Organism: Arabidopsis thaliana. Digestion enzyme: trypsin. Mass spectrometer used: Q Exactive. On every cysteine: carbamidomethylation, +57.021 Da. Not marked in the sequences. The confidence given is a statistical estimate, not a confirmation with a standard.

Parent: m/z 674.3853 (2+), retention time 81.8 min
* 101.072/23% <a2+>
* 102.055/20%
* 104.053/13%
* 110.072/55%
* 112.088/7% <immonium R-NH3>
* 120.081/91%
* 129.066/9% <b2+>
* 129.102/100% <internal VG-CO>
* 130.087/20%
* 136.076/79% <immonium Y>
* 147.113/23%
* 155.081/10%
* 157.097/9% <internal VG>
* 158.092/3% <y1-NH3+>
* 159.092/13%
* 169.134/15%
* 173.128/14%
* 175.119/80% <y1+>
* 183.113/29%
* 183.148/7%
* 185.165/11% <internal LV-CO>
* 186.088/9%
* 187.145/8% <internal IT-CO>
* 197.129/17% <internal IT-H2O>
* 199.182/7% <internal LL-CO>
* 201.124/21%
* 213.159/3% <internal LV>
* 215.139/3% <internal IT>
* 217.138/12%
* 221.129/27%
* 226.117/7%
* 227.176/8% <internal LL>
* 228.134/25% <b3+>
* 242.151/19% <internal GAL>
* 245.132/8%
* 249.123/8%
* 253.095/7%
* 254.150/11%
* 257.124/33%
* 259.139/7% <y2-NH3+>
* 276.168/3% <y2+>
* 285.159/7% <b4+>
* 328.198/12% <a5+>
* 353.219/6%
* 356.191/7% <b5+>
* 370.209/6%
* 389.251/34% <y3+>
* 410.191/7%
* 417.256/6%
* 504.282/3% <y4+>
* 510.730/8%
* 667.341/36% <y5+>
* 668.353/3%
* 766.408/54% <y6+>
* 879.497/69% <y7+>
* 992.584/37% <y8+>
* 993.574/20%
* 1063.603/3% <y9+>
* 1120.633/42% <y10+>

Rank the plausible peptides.
GAVGALLVYDITR, firm, 99%